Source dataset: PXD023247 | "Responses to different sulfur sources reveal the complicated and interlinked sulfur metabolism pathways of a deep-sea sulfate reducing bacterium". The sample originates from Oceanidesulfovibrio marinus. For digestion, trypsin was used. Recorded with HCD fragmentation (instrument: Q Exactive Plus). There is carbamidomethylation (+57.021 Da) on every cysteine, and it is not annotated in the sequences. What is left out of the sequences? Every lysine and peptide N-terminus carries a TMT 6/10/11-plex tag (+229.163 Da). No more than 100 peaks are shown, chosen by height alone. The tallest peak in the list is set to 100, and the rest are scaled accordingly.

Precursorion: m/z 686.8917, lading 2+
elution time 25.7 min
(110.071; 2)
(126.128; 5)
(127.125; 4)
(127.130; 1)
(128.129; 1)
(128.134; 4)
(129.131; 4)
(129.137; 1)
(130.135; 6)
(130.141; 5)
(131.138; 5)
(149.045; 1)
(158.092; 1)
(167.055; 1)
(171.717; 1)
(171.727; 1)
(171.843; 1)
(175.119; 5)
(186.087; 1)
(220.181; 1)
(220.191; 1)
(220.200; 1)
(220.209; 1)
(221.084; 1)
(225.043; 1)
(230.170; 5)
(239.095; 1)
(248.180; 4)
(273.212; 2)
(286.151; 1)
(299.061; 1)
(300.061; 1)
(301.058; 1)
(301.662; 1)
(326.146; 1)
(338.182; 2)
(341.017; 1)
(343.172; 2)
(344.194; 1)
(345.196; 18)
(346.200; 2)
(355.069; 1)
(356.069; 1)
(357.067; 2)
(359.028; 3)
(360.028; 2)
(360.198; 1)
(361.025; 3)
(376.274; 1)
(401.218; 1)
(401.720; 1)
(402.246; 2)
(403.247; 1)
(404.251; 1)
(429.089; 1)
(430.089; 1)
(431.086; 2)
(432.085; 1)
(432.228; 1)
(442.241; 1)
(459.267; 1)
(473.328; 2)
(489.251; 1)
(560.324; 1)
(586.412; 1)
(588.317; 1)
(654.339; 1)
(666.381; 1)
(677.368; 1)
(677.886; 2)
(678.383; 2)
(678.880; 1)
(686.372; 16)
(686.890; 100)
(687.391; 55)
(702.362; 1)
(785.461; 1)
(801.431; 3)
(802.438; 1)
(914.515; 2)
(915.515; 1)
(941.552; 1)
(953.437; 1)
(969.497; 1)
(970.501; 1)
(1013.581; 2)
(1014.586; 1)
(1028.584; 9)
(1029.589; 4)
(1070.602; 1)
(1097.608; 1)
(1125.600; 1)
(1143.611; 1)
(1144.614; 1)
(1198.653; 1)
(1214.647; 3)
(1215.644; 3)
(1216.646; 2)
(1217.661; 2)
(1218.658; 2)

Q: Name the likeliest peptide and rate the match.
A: DSGVNVIVGQR
Chance of being right: 99%

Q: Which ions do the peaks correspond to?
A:
126.128 → reporter
127.125 → reporter
127.130 → reporter
128.129 → reporter
128.134 → reporter
129.131 → reporter
129.137 → reporter
130.135 → reporter
130.141 → reporter
131.138 → reporter
158.092 → y1-NH3
175.119 → y1
186.087 → GQ internal
230.170 → tag ion
286.151 → y2-NH3
343.172 → y3-NH3
345.196 → b1
346.200 → b1+i
360.198 → y3
432.228 → b2
442.241 → y4-NH3
459.267 → y4
489.251 → b3
560.324 → a4
588.317 → b4
677.886 → prec-H2O(2+)
678.383 → prec-NH3(2+)
678.880 → prec-NH3(2+)+i
686.890 → prec(2+)
687.391 → prec(2+)+i
702.362 → b5
785.461 → y7
801.431 → b6
802.438 → b6+i
914.515 → b7
915.515 → b7+i
941.552 → y9
1013.581 → b8
1014.586 → b8+i
1028.584 → y10
1029.589 → y10+i
1070.602 → b9
1198.653 → b10